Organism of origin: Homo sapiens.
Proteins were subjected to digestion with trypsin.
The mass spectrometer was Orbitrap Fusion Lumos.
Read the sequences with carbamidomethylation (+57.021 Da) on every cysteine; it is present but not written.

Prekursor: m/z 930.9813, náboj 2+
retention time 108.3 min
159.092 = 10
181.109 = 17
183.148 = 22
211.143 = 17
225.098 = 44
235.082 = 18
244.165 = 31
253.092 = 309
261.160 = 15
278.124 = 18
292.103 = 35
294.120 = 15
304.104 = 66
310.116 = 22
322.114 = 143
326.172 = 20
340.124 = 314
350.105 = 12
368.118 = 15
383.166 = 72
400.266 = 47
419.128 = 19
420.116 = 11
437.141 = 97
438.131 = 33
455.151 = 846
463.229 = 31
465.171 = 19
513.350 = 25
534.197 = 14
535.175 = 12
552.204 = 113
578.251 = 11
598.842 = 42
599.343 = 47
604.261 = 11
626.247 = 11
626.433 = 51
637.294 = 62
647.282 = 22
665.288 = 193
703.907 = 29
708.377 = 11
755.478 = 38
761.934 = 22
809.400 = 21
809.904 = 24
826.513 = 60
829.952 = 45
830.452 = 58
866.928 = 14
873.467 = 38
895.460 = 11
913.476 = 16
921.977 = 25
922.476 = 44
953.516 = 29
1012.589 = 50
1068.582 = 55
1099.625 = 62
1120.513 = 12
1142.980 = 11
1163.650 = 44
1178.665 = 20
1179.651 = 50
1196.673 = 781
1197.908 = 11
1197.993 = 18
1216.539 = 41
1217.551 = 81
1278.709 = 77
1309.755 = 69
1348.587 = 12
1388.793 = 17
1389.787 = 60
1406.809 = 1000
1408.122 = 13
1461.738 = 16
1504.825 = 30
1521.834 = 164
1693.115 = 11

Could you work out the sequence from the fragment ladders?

The neutral mass of the precursor (m/z 930.9813, 2+) is 1859.948 Da.

y series (read from the C-terminus; start 19.018, water plus a proton):
y2 244.165: +225.147 = a gap (could be K + P, in either order)
y3 400.266: +156.101 = R
y4 513.350: +113.084 = L/I
y5 626.433: +113.083 = L/I
y6 755.478: +129.045 = E
y7 826.513: +71.035 = A
y8 1012.589: +186.076 = W
y9 1099.625: +87.036 = S
y10 1196.673: +97.048 = P
y11 1309.755: +113.082 = L/I
y12 1406.809: +97.054 = P
y13 1521.834: +115.025 = D
Last y ion to MH+: 339.12 = a gap, not read here

b-ion ladder, read starting at the N-terminus, from a single proton (1.007):
b ion 340.124: +339.117 = a gap, not read here
b ion 455.151: +115.027 = D
b ion 552.204: +97.053 = P
b ion 665.288: +113.084 = L/I

Together the steps give [339.117 Da]DPLPSWAELLR[225.147 Da], with each open stretch written as its mass. Mass does not tell L from I, so L stands for either.

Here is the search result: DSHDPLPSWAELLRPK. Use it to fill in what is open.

The gap of 339.117 is DSH, calculated 339.118.
The gap of 225.147 is PK, calculated 225.148.
The peptide's calculated mass is 1859.953 Da.

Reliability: 99%
Peak labels:
  159.09 imm W
  183.15 int PL-CO
  211.14 int PL
  225.10 int SH
  244.17 y(2)
  253.09 int HD
  322.11 b(3)-H2O
  326.17 int DPL
  340.12 b(3)
  400.27 y(3)
  437.14 b(4)-H2O
  455.15 b(4)
  463.23 int HDPL
  513.35 y(4)
  534.20 b(5)-H2O
  552.20 b(5)
  598.84 y(10)^2+
  599.34 y(10)^2+ M+1
  626.43 y(5)
  637.29 a(6)
  647.28 b(6)-H2O
  665.29 b(6)
  703.91 y(12)^2+
  755.48 y(6)
  809.40 b(14)^2+
  809.90 b(14)^2+ M+1
  826.51 y(7)
  829.95 y(14)^2+
  830.45 y(14)^2+ M+1
  873.47 y(15)^2+
  921.98 p-H2O^2+
  922.48 p-NH3^2+
  1012.59 y(8)
  1099.63 y(9)
  1178.67 y(10)-H2O
  1179.65 y(10)-NH3
  1196.67 y(10)
  1309.76 y(11)
  1388.79 y(12)-H2O
  1389.79 y(12)-NH3
  1406.81 y(12)
  1504.83 y(13)-NH3
  1521.83 y(13)